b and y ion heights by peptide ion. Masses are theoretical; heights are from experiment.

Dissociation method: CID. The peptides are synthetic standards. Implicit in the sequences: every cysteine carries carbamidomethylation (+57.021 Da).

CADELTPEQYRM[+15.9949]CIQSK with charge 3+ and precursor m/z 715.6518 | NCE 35
232.08	7	b(2)
234.14	1	y(2)
238.15	1	y(4)++
318.16	1	y(5)++
347.10	11	b(3)
362.20	1	y(3)
475.29	1	y(4)
476.14	9	b(4)
551.26	3	y(8)++
589.23	12	b(5)
615.29	4	y(9)++
635.32	2	y(5)
682.30	2	b(11)++
690.28	8	b(6)
728.34	55	y(11)++
778.86	88	y(12)++
782.35	1	y(6)
787.33	1	b(7)
835.41	51	y(13)++
835.83	51	b(13)++
892.38	3	b(14)++
899.93	32	y(14)++
916.37	1	b(8)
938.45	1	y(7)
956.41	1	b(15)++
957.44	100	y(15)++
992.96	7	y(16)++
999.92	1	b(16)++
1044.43	1	b(9)
1101.52	1	y(8)
1207.49	1	b(10)
1229.58	1	y(9)
1455.67	1	y(11)

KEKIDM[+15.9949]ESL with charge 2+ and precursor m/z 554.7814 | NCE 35
219.13	20	y(2)
250.17	1	b(4)++
258.14	8	b(2)
348.18	6	y(3)
381.20	3	b(6)++
386.24	14	b(3)
426.21	1	y(7)++
445.72	24	b(7)++
489.23	100	b(8)++
490.73	6	y(8)++
495.21	41	y(4)
499.32	31	b(4)
610.24	13	y(5)
614.35	72	b(5)
723.32	12	y(6)
761.39	14	b(6)
851.42	20	y(7)
890.43	31	b(7)
977.46	6	b(8)
980.46	44	y(8)

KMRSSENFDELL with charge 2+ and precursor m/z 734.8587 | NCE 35
245.19	4	y(2)
260.14	1	b(2)
360.18	1	b(6)++
374.23	2	y(3)
416.24	2	b(3)
417.20	1	b(7)++
489.26	1	y(4)
490.73	3	b(8)++
503.28	1	b(4)
548.25	36	b(9)++
590.31	4	b(5)
605.29	4	y(10)++
612.77	53	b(10)++
636.32	1	y(5)
669.31	100	b(11)++
719.35	8	b(6)
750.37	1	y(6)
833.39	6	b(7)
879.41	1	y(7)
966.44	1	y(8)
980.46	10	b(8)
1053.47	1	y(9)
1095.49	18	b(9)
1209.57	3	y(10)
1224.53	7	b(10)
1337.62	1	b(11)
1340.62	4	y(11)

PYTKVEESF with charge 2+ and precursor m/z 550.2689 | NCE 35
166.09	11	y(1)
245.64	1	b(4)++
253.12	21	y(2)
261.12	23	b(2)
295.17	1	b(5)++
359.69	1	b(6)++
362.17	9	b(3)
369.69	1	y(6)++
382.16	5	y(3)
420.21	1	y(7)++
424.21	4	b(7)++
467.73	35	b(8)++
490.27	8	b(4)
501.74	1	y(8)++
511.20	5	y(4)
589.33	10	b(5)
610.27	4	y(5)
718.38	17	b(6)
738.37	12	y(6)
839.41	100	y(7)
847.42	26	b(7)
934.45	21	b(8)
1002.48	23	y(8)

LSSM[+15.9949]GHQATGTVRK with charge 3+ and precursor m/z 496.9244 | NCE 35
147.11	1	y(1)
201.12	8	b(2)
252.17	2	y(4)++
280.68	1	y(5)++
288.16	1	b(3)
303.21	1	y(2)
315.14	1	b(6)++
331.20	2	y(6)++
366.72	1	y(7)++
379.17	2	b(7)++
402.28	2	y(3)
414.69	3	b(8)++
430.75	35	y(8)++
435.19	2	b(4)
465.21	3	b(9)++
492.21	1	b(5)
503.33	2	y(4)
527.79	13	y(10)++
544.25	1	b(11)++
560.35	10	y(5)
601.31	11	y(11)++
629.27	3	b(6)
644.82	100	y(12)++
661.40	10	y(6)
671.83	4	b(13)++
688.34	61	y(13)++
732.44	3	y(7)
757.33	1	b(7)
828.37	1	b(8)
860.49	1	y(8)
929.41	1	b(9)
986.44	1	b(10)
997.55	1	y(9)
1054.58	1	y(10)
1186.55	1	b(12)

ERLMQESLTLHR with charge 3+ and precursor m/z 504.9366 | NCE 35
156.59	1	y(2)++
175.12	10	y(1)
200.12	1	b(3)++
213.13	3	y(3)++
263.66	8	y(4)++
286.15	2	b(2)
312.18	24	y(2)
320.20	9	y(5)++
329.67	2	b(5)++
363.72	27	y(6)++
394.19	5	b(6)++
399.24	4	b(3)
425.26	35	y(3)
437.71	20	b(7)++
492.27	1	y(8)++
494.25	11	b(8)++
526.31	100	y(4)
530.28	14	b(4)
544.77	12	b(9)++
557.79	2	y(9)++
601.32	4	b(10)++
614.33	3	y(10)++
639.39	29	y(5)
658.33	14	b(5)
669.85	15	b(11)++
692.38	7	y(11)++
726.43	22	y(6)
787.38	20	b(6)
855.47	7	y(7)
874.41	16	b(7)
983.53	1	y(8)
987.49	7	b(8)
1088.54	1	b(9)
1201.62	2	b(10)

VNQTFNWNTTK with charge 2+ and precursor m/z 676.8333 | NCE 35
214.12	12	b(2)
248.16	9	y(2)
325.17	7	y(5)++
342.18	19	b(3)
349.21	19	y(3)
382.19	1	y(6)++
443.22	23	b(4)
455.72	3	y(7)++
463.25	53	y(4)
506.25	1	y(8)++
570.28	59	y(9)++
590.29	23	b(5)
627.30	42	y(10)++
649.33	39	y(5)
704.34	14	b(6)
763.37	85	y(6)
890.42	15	b(7)
910.44	90	y(7)
1004.46	7	b(8)
1011.49	100	y(8)
1105.51	8	b(9)
1139.55	47	y(9)
1206.55	8	b(10)
1253.59	1	y(10)

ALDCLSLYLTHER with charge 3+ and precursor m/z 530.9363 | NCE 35
175.12	1	y(1)
185.13	4	b(2)
221.11	1	y(3)++
300.16	1	b(3)
304.16	1	y(2)
328.18	1	y(5)++
409.71	1	y(6)++
441.22	1	y(3)
460.19	1	b(4)
466.25	1	y(7)++
509.77	4	y(8)++
542.27	1	y(4)
566.31	3	y(9)++
573.27	1	b(5)
644.32	1	b(11)++
646.33	9	y(10)++
655.35	1	y(5)
660.30	1	b(6)
703.84	100	y(11)++
760.38	2	y(12)++
773.39	1	b(7)
818.42	1	y(6)
931.50	1	y(7)
936.45	1	b(8)
1018.53	1	y(8)
1049.53	1	b(9)
1131.62	1	y(9)

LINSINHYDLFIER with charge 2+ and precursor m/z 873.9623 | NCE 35
304.16	4	y(2)
341.22	4	b(3)
417.25	8	y(3)
428.25	8	b(4)
478.25	2	y(7)++
478.25	2	b(8)++
541.33	4	b(5)
546.78	6	y(8)++
564.31	18	y(4)
592.31	1	b(10)++
603.80	9	y(9)++
655.38	4	b(6)
660.34	7	y(10)++
665.84	1	b(11)++
677.40	71	y(5)
703.86	23	y(11)++
722.39	1	b(12)++
760.88	94	y(12)++
792.43	51	y(6)
792.44	51	b(7)
817.42	16	y(13)++
955.49	72	y(7)
955.50	72	b(8)
1070.53	41	b(9)
1092.55	53	y(8)
1183.61	12	b(10)
1206.59	100	y(9)
1319.67	13	y(10)
1330.68	10	b(11)
1406.71	8	y(11)
1443.76	7	b(12)
1520.75	8	y(12)
1572.81	10	b(13)

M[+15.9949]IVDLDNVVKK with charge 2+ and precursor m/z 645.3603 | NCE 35
261.13	31	b(2)
275.21	15	y(2)
294.20	1	y(5)++
360.20	39	b(3)
374.28	13	y(3)
408.25	3	y(7)++
465.77	1	y(8)++
473.34	5	y(4)
475.22	37	b(4)
515.30	23	y(9)++
571.84	8	y(10)++
572.31	8	b(10)++
587.39	65	y(5)
588.31	23	b(5)
702.41	29	y(6)
703.33	31	b(6)
815.50	49	y(7)
817.38	4	b(7)
916.44	14	b(8)
930.53	86	y(8)
1015.51	15	b(9)
1029.59	100	y(9)
1142.68	2	y(10)
1143.61	5	b(10)

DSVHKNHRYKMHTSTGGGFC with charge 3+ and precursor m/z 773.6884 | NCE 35
284.15	1	b(5)++
302.13	1	b(3)
326.12	4	y(2)
341.17	1	b(6)++
383.14	1	y(3)
409.70	1	b(7)++
439.19	2	b(4)
440.16	1	y(4)
462.19	1	y(9)++
497.18	2	y(5)
527.71	1	y(10)++
567.29	4	b(5)
569.28	1	b(9)++
598.23	4	y(6)
633.33	4	b(10)++
673.29	14	y(12)++
681.33	5	b(6)
685.26	7	y(7)
767.38	1	b(12)++
786.31	3	y(8)
817.90	8	b(13)++
818.39	8	b(7)
819.87	4	y(14)++
861.42	5	b(14)++
876.89	11	y(15)++
911.94	7	b(15)++
923.37	5	y(9)
940.94	17	y(16)++
968.96	6	b(17)++
974.49	1	b(8)
997.47	22	b(18)++
1009.47	11	y(17)++
1054.41	3	y(10)
1071.01	100	b(19)++
1137.55	1	b(9)
1182.50	1	y(11)
1265.65	1	b(10)
1345.57	1	y(12)
1396.69	1	b(11)
1533.75	1	b(12)
1638.73	1	y(14)

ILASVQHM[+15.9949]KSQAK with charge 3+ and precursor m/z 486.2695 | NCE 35
147.11	1	y(1)
217.12	1	y(4)++
218.15	1	y(2)
227.18	12	b(2)
298.21	2	b(3)
354.69	1	y(6)++
385.24	1	b(4)
423.22	1	y(7)++
433.24	1	y(4)
448.74	5	b(8)++
487.25	1	y(8)++
536.78	3	y(9)++
556.30	1	b(10)++
561.34	1	y(5)
580.30	14	y(10)++
612.37	1	b(6)
615.82	100	y(11)++
620.33	2	b(11)++
655.85	1	b(12)++
672.36	27	y(12)++
708.37	1	y(6)
749.43	1	b(7)
845.43	1	y(7)
973.49	1	y(8)
1024.56	1	b(9)

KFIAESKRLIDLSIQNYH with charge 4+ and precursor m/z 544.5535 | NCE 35
156.08	3	y(1)
195.13	1	b(3)++
217.10	1	y(3)++
268.83	1	b(7)+++
276.17	1	b(2)
281.12	7	y(4)++
295.17	1	b(5)++
319.14	6	y(2)
320.86	1	b(8)+++
337.67	17	y(5)++
338.69	2	b(6)++
358.55	1	b(9)+++
381.18	5	y(6)++
389.25	2	b(3)
396.25	1	b(10)+++
402.73	1	b(7)++
433.18	18	y(3)
434.59	18	b(11)+++
437.72	2	y(7)++
457.92	6	y(11)+++
460.29	1	b(4)
472.29	9	b(12)+++
480.78	4	b(8)++
495.24	23	y(8)++
500.62	2	y(12)+++
501.30	23	b(13)+++
529.63	54	y(13)+++
537.33	2	b(9)++
538.99	2	b(14)+++
561.24	44	y(4)
572.64	5	y(14)+++
589.33	13	b(5)
593.87	3	b(10)++
608.32	2	y(10)++
619.69	9	b(16)+++
634.01	7	y(16)+++
651.38	10	b(11)++
674.05	29	b(17)+++
674.33	29	y(5)
676.37	5	b(6)
686.37	5	y(11)++
707.92	28	b(12)++
751.44	100	b(13)++
761.36	10	y(6)
793.94	2	y(13)++
804.46	1	b(7)
807.98	16	b(14)++
858.46	1	y(14)++
872.01	2	b(15)++
874.44	4	y(7)
893.98	1	y(15)++
929.03	4	b(16)++
989.47	1	y(8)
1010.56	1	b(17)++
1186.73	1	b(10)
1371.74	1	y(11)